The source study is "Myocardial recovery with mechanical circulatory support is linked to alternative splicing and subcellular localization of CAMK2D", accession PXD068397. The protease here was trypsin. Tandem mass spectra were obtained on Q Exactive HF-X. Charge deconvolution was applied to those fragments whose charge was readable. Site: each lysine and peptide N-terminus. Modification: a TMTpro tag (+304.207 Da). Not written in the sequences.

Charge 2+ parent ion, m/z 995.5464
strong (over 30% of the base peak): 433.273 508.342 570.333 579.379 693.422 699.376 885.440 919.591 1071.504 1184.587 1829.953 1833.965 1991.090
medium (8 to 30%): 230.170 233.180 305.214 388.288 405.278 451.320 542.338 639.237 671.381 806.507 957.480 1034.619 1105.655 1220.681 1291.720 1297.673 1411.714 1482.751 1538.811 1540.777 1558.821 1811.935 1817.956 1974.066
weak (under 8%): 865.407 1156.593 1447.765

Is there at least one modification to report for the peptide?
No reportable modification.

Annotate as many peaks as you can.
305.214 (tag ion), 405.278 (a1), 433.273 (b1), 451.320 (y1), 508.342 (y2), 542.338 (a2), 570.333 (b2), 579.379 (y3), 671.381 (a3), 693.422 (y4), 699.376 (b3), 806.507 (y5), 885.440 (b5), 919.591 (y6), 1034.619 (y7), 1071.504 (b7), 1105.655 (y8), 1156.593 (a8), 1184.587 (b8), 1220.681 (y9), 1291.720 (y10), 1297.673 (b9), 1411.714 (b10), 1482.751 (b11)

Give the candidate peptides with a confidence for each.
QHEADADLINAGK [99%]

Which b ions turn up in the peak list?
b1, b2, b3, b5, b7, b8, b9, b10 and b11.

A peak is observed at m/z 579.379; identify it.
m/z 579.379 is identified as y3, representing the last 3 residues (AGK), charge 1+.